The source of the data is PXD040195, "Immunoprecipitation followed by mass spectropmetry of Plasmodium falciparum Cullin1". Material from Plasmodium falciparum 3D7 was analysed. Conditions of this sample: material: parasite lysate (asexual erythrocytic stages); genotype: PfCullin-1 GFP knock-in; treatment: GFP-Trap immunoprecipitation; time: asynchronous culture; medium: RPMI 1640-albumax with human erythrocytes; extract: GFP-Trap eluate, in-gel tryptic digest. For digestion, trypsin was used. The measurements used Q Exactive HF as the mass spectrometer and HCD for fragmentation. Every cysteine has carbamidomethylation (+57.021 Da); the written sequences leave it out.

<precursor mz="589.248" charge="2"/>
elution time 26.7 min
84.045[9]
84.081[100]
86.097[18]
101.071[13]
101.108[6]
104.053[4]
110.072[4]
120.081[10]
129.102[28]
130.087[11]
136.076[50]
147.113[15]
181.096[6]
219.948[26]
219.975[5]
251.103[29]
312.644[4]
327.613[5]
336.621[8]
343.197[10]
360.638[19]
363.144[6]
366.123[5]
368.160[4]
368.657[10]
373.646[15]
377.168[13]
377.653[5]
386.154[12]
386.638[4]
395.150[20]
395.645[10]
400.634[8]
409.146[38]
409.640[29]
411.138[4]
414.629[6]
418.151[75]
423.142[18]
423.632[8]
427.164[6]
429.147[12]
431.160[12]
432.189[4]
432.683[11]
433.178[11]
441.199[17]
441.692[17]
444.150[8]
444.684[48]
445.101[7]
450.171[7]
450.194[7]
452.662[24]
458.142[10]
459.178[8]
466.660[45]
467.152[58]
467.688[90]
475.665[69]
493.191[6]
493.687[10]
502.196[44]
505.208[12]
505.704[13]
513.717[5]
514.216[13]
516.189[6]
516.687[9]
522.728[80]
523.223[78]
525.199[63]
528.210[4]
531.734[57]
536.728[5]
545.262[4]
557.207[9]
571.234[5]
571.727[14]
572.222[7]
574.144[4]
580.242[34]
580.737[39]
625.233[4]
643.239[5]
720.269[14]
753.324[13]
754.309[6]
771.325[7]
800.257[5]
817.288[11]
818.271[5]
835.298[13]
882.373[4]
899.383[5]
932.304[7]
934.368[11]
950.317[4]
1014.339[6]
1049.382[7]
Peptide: DYQELMNVK plus a calcium ion in place of two protons (+37.947 Da), site not determined 0.90
Source protein: Keratin, type II cytoskeletal 2 epidermal (KRT2, P35908)
Protein positions: 462-470
Organism: Homo sapiens
Identified fragments:
* 84.045 = Imm-Q-NH3
* 84.081 = Imm-K-NH3
* 86.097 = Imm-L/I
* 101.071 = Imm-Q
* 101.108 = Imm-K
* 104.053 = Imm-M
* 129.102 = y1-H2O
* 130.087 = y1-NH3
* 136.076 = Imm-Y
* 147.113 = y1
* 251.103 = a2
* 343.197 = y3-NH3
* 377.168 = y6-H2O(2+)
* 377.653 = y6-NH3(2+)
* 441.199 = y7-H2O(2+)
* 441.692 = y7-NH3(2+)
* 450.194 = y7(2+)
* 522.728 = y8-H2O(2+)
* 523.223 = y8-NH3(2+)
* 531.734 = y8(2+)
* 574.144 = b4
* 580.242 = parent-H2O(2+)
* 580.737 = parent-NH3(2+)
* 753.324 = y6-H2O
* 754.309 = y6-NH3
* 771.325 = y6
* 800.257 = b6-H2O
* 818.271 = b6
* 882.373 = y7-NH3
* 899.383 = y7
* 932.304 = b7
* 1014.339 = b8-NH3